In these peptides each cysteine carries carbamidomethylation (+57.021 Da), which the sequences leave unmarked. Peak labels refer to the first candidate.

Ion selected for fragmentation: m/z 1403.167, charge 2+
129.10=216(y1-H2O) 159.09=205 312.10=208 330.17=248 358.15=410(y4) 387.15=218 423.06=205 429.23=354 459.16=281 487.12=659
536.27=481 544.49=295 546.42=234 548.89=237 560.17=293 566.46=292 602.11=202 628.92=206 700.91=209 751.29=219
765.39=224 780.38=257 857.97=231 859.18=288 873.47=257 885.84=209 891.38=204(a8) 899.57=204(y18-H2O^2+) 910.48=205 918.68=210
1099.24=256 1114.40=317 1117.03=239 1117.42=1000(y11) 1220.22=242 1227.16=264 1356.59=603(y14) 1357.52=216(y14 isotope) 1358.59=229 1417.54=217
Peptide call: TLSEIFLDAGCIEPAAPSCAACLGGPK (confidence 60%)

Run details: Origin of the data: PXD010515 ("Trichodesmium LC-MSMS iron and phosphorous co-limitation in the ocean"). The material is from Trichodesmium erythraeum IMS101. Conditions of this sample: strain: IMS101. The protein sample was treated with trypsin for digestion. The peptides were measured on Orbitrap Fusion. Fragment masses are of low resolution, good to about 0.5 m/z.